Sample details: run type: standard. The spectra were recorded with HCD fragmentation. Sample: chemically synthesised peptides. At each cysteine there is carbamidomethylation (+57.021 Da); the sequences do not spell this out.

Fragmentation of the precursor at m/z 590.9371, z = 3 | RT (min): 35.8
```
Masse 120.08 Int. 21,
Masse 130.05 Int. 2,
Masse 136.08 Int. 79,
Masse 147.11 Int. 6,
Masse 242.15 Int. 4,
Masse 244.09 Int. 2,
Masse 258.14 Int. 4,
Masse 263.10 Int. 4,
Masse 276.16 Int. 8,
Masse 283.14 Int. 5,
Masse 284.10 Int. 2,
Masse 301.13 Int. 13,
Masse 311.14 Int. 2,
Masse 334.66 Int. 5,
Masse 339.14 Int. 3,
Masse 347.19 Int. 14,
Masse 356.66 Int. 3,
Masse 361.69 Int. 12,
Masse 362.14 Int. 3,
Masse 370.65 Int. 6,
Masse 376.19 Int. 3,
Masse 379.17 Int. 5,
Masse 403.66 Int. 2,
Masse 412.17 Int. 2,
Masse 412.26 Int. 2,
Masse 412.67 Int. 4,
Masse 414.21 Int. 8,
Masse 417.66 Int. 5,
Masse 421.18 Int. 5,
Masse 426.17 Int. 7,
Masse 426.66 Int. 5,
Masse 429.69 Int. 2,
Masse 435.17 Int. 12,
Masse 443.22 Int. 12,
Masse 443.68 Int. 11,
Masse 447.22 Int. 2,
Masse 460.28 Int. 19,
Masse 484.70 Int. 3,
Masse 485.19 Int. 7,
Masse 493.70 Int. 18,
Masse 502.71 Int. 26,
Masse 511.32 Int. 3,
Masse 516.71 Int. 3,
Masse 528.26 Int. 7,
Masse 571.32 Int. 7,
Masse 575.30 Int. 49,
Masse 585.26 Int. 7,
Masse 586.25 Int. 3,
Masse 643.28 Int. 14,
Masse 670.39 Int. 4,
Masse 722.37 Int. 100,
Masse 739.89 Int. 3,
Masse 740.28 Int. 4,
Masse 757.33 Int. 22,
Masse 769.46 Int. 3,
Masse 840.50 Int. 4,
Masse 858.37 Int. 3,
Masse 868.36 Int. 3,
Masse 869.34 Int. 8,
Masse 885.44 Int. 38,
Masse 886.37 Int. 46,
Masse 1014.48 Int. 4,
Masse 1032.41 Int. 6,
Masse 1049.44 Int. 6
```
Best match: YHLNDNEYFDLAEK, 0.99
Chemical formula: C80H111N19O27
Precursor mass error: -0.1 ppm
Bond coverage: 12 of 13
Order taken from the database: Y1-H2
What each peak is: immonium F at 120.08, immonium Y at 136.08, y1 at 147.11, int. NE at 244.09, y2-H2O at 258.14, int. FD at 263.10, y2 at 276.16, int. YF-CO at 283.14, b2 at 301.13, int. YF at 311.14, y3 at 347.19, y6^2+ at 361.69, b6-NH3^2+ at 370.65, int. FDL at 376.19, b6^2+ at 379.17, b3 at 414.21, int. YFD at 426.17, b7-NH3^2+ at 435.17, y7^2+ at 443.22, int. FDLA at 447.22, y4 at 460.28, b8-NH3^2+ at 516.71, b4 at 528.26, y5 at 575.30, parent-NH3^3+ at 585.26, b5 at 643.28, y6 at 722.37, b6 at 757.33, a7 at 858.37, b7-H2O at 868.36, b7-NH3 at 869.34, y7 at 885.44, b7 at 886.37, y8 at 1014.48, b8-NH3 at 1032.41, b8 at 1049.44